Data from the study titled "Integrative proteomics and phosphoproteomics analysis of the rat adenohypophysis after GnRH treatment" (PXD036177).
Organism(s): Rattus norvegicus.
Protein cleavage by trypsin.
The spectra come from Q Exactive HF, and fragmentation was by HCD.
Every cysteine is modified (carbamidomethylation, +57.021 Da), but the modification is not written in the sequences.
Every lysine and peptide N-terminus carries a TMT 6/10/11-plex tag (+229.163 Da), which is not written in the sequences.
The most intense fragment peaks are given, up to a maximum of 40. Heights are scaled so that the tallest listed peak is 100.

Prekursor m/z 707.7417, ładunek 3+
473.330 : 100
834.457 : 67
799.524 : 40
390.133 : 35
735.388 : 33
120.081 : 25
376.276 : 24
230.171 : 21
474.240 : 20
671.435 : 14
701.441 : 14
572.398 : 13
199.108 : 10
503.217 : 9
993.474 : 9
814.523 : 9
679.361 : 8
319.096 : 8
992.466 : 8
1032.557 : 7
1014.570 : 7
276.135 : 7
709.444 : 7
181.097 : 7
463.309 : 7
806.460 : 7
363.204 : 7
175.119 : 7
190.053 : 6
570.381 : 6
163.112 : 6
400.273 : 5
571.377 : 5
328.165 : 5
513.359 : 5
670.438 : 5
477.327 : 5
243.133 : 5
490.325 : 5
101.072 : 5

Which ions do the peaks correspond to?
* 376.276 = y1 +K
* 473.330 = y2 +P
* 572.398 = y3 +V
* 701.441 = y4 +E
* 814.523 = y5 +L
* 735.388 = b4
* 834.457 = b5 +V
* 1032.557 = b7 +PT
* 806.460 = a5
* 181.097 = int(PT-18)
* 199.108 = int(PT)
* 243.133 = int(LE)
* 276.135 = int(FQ)
* 101.072 = imm Q
* 120.081 = imm F
* 230.171 = tag ion

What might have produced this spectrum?
- VYNEVPTFQLEVPK	0.99